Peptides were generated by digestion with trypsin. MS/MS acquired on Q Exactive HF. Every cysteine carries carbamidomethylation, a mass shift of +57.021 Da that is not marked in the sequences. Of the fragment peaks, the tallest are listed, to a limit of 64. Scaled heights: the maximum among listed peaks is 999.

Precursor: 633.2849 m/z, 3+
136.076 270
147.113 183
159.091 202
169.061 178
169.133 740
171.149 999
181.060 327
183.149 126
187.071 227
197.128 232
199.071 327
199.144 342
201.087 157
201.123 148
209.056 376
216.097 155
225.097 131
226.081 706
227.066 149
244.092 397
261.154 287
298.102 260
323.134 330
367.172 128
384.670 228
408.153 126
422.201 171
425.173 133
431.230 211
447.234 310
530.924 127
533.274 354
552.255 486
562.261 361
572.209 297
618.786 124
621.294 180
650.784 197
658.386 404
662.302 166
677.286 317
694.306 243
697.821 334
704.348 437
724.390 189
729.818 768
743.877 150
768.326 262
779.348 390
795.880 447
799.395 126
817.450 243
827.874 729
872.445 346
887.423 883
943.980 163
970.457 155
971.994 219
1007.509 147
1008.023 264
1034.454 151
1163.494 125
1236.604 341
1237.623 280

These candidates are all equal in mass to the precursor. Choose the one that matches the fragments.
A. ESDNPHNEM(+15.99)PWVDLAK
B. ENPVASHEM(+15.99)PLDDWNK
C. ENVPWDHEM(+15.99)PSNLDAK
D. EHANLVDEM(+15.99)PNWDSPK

B fits best.

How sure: 99%
Marked peaks: {"y1": 147.113, "imm. W": 159.091, "a2": 216.097, "b2-H2O": 226.081, "b2-NH3": 227.066, "b2": 244.092, "y2": 261.154, "b3-H2O": 323.134, "b4-H2O": 422.201, "internal ASHE": 425.173, "y3": 447.234, "y14³⁺": 552.255, "y4": 562.261, "y10-CH4SO²⁺": 618.786, "internal PVASHE": 621.294, "y10²⁺": 650.784, "y11-CH4SO²⁺": 662.302, "y5": 677.286, "y11²⁺": 694.306, "y12-CH4SO²⁺": 697.821, "y12²⁺": 729.818, "y13²⁺": 779.348, "y14-CH4SO²⁺": 795.880, "y14²⁺": 827.874, "y7": 887.423, "y8-CH4SO": 970.457, "y8": 1034.454, "y9": 1163.494}